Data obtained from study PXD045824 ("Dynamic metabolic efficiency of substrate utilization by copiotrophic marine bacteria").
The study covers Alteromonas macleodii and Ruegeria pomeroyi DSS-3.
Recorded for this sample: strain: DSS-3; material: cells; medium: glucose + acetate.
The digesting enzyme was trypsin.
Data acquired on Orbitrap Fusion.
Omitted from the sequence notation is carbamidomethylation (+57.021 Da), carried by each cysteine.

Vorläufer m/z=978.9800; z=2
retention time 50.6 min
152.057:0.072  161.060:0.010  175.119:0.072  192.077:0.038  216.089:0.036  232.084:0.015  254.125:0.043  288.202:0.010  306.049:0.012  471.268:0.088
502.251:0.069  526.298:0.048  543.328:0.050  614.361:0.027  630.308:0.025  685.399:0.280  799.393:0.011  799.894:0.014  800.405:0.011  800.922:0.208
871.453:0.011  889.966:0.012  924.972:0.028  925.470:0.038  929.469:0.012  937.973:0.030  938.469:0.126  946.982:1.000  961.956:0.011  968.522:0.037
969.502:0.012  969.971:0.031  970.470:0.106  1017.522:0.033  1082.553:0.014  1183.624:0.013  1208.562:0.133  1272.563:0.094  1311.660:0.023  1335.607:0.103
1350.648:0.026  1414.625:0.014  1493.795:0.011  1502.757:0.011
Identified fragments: {"946.982": "p-CH4SO++", "685.399": "y7", "1208.562": "b12-CH4SO", "970.470": "p-NH3++", "1272.563": "b12", "175.119": "y1", "543.328": "y5", "526.298": "y5-NH3", "254.125": "b2-NH3", "968.522": "y10", "969.971": "p-H2O++", "614.361": "y6", "1311.660": "y14", "1082.553": "y11", "1414.625": "b14", "1183.624": "y12", "871.453": "y9", "288.202": "y2"}
Best hit: NREVM[+15.9949]GATNPADAAPGTIR [0.99]
Elemental formula: C79H133N27O29S | Theoretical neutral mass: 1955.9483 Da | Error: -1.5 ppm | Explained intensity: 65% | From protein: Nucleoside diphosphate kinase (ndk, Q5LQP4) | Position in protein: 86-104 | Protein's organism: Ruegeria pomeroyi | Measured neutral mass: 1955.945 Da